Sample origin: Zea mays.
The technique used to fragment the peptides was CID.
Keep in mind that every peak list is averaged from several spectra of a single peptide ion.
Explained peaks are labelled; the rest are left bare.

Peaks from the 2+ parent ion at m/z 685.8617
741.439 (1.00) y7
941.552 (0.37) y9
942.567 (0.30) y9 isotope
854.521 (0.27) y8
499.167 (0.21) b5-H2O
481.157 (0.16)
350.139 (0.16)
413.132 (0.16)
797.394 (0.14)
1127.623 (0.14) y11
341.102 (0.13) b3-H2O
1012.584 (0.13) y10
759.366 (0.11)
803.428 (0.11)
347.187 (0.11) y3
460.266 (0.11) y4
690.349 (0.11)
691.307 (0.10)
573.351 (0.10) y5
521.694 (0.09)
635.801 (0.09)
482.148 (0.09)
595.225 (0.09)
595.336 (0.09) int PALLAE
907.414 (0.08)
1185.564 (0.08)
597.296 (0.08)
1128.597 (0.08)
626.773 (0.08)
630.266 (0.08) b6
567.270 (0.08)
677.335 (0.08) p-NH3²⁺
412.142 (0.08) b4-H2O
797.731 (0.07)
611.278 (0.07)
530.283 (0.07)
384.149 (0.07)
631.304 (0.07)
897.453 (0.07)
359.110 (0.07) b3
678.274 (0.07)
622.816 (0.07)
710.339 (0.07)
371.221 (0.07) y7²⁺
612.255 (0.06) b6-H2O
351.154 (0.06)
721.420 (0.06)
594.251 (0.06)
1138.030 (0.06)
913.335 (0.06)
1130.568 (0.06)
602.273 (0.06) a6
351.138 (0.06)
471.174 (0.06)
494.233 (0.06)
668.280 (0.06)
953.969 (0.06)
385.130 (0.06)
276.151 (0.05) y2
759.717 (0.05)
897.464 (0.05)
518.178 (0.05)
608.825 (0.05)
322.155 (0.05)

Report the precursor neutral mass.
Applying (m/z − 1.00728) × 2 yields 1369.709 Da.

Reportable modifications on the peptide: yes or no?
No reportable modification.

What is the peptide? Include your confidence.
ENDASLPALLAEK (0.99)